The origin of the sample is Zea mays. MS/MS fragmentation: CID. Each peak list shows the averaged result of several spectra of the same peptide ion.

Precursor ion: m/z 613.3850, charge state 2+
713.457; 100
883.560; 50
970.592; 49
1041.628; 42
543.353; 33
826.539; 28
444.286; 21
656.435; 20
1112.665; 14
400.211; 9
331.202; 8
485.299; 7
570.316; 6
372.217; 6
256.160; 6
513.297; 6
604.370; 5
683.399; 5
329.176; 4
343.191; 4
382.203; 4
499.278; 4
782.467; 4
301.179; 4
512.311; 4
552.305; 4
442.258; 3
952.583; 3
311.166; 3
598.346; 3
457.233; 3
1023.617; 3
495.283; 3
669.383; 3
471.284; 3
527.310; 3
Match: LAASGLGLVLVGR (confidence 99%)
Mods: none
Elemental formula: C55H100N16O15
Theoretical neutral mass: 1224.7554 Da
Intensity explained: 94%
Cleavages seen: 10 of 12
Order taken from the database: V11-R13
Ion assignments:
331.202  y3
444.286  y4
543.353  y5
656.435  y6
713.457  y7
826.539  y8
883.560  y9
970.592  y10
1041.628  y11
1112.665  y12
256.160  b3
343.191  b4
400.211  b5
513.297  b6
570.316  b7
683.399  b8
782.467  b9
952.583  y10-H2O
1023.617  y11-H2O
512.311  y11-H2O++
382.203  b5-H2O
495.283  b6-H2O
552.305  b7-H2O
372.217  a5
485.299  a6
604.370  p-H2O++
329.176  int. ASGL